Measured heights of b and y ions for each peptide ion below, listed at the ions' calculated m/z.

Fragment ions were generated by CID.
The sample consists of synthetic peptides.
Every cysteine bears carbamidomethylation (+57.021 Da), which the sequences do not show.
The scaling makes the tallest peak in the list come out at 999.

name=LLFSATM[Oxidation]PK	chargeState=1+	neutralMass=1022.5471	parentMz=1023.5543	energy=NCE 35
      质荷比      相对强度        归属
  374.244       200        b3
  391.201       327        y3
  461.276        91        b4
  492.249       454        y4
  532.313       236        b5
  563.286       254        y5
  633.361       672        b6
  650.318       636        y6
  780.396       999        b7
  797.386       618        y7
  877.449       109        b8
  910.470        54        y8

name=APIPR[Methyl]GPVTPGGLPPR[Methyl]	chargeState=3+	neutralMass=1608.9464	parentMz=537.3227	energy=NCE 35
      质荷比      相对强度        归属
  282.181        20        b3
  354.214       999      y7^2
  383.240       260        y3
  401.750        20      b8^2
  404.737       110      y8^2
  452.274       170      b9^2
  496.324        30        y4
  500.801        40     b10^2
  529.311        50     b11^2
  531.309        50     y11^2
  553.346        70        y5
  557.822        50     b12^2
  606.372        10        b6
  610.367       100        y6
  614.364       190     b13^2
  662.890        20     b14^2
  664.893       170     y13^2
  707.420       190        y7
  721.436        60     y14^2
  769.962        10     y15^2
  802.493        60        b8
  903.541       370        b9

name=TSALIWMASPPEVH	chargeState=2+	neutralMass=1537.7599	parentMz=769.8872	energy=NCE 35
      质荷比      相对强度        归属
  373.208        30        b4
  481.241        20        y4
  486.292        70        b5
  578.293       999        y5
  583.787        20     y10^2
  665.325       420        y6
  672.372        80        b6
  675.847        20     y12^2
  719.363        40     y13^2
  736.362       200        y7
  803.412        80        b7
  867.403       150        y8
  874.449       160        b8
  961.481       360        b9
 1053.482       290        y9
 1058.534        20       b10
 1166.566        40       y10
 1284.629        50       b12
 1383.698        20       b13

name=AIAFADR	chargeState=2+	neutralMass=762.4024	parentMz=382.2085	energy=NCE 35
      质荷比      相对强度        归属
  185.128       370        b2
  256.166       120        b3
  290.146        60        y2
  346.690        20      y6^2
  361.183       100        y3
  403.234        40        b4
  474.271        10        b5
  508.251       200        y4
  579.289       999        y5

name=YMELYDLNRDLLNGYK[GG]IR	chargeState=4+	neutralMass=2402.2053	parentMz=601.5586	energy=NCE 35
      质荷比      相对强度        归属
  288.203        40        y2
  295.111        90        b2
  347.206        20      y4^2
  364.217        20      y8^3
  375.716        30      y5^2
  424.154        60        b3
  432.738        80      y6^2
  489.280        20      y7^2
  530.341       150        y3
  537.238        40        b4
  545.822        20      y8^2
  568.644        20     y13^3
  622.999       170     y14^3
  657.295        30     b10^2
  660.694       200     y15^3
  681.386        10     y10^2
  693.404        40        y4
  700.301        30        b5
  703.708       999     y16^3
  713.837        60     b11^2
  738.408        40     y11^2
  750.426        70        y5
  770.379        30     b12^2
  794.950        10     y12^2
  815.328        20        b6
  827.401        20     b13^2
  852.463        30     y13^2
  855.911        30     b14^2
  864.469        50        y6
  933.995        20     y14^2
  977.553        10        y7
 1115.054        10     b17^2

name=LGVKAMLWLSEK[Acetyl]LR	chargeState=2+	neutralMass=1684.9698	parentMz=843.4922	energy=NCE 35
      质荷比      相对强度        归属
  270.181        20        b3
  288.203        40        y2
  357.223        30      b7^2
  398.276       110        b4
  450.262        20      b8^2
  458.309       140        y3
  469.313       130        b5
  487.277        40      y7^2
  506.804        20      b9^2
  543.819        30      y8^2
  550.320        20     b10^2
  587.351       180        y4
  600.354       230        b6
  609.339        20      y9^2
  614.842        50     b11^2
  674.383       719        y5
  699.894       320     b12^2
  708.905       549     y11^2
  713.438       500        b7
  756.436       110     b13^2
  758.439       150     y12^2
  786.950       150     y13^2
  787.467       809        y6
  899.517       370        b8
  973.547       999        y7
 1012.601       430        b9
 1086.631       649        y8
 1099.633       160       b10
 1217.671       709        y9
 1228.676        90       b11
 1288.708       669       y10
 1398.781        50       b12
 1416.803        40       y11
 1511.865       230       b13
 1515.872        10       y12

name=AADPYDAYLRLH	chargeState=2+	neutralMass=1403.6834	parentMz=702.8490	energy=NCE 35
      质荷比      相对强度        归属
  258.108        10        b3
  269.161        20        y2
  425.262        80        y3
  518.225        20        b5
  525.772        30      y8^2
  538.346       100        y4
  574.298       999      y9^2
  631.812       220     y10^2
  633.251        70        b6
  667.330        60     y11^2
  772.446       190        y6
  867.352        30        b8
  887.473       120        y7
  980.436        20        b9
 1050.537        40        y8
 1136.537        40       b10
 1147.589        60        y9
 1249.621       110       b11

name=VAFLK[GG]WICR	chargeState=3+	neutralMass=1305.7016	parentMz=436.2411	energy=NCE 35
      质荷比      相对强度        归属
  171.113       110        b2
  175.119        10        y1
  224.620        20      y3^2
  318.181       180        b3
  335.150       250        y2
  337.205        90      b5^2
  430.245        20      b6^2
  448.234       200        y3
  486.787        80      b7^2
  495.271       120      y6^2
  568.805       999      y7^2
  604.324       170      y8^2
  634.313       170        y4
  673.403        50        b5
  859.482        20        b6

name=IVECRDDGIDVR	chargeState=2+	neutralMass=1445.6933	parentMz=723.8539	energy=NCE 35
      质荷比      相对强度        归属
  274.187       549        y2
  553.256        90      y9^2
  559.320       200        y5
  658.334        20        b5
  674.347        80        y6
  773.361        90        b6
  789.374        20        y7
  888.388       260        b7
 1058.494        20        b9
 1173.521       999       b10
 1272.589        20       b11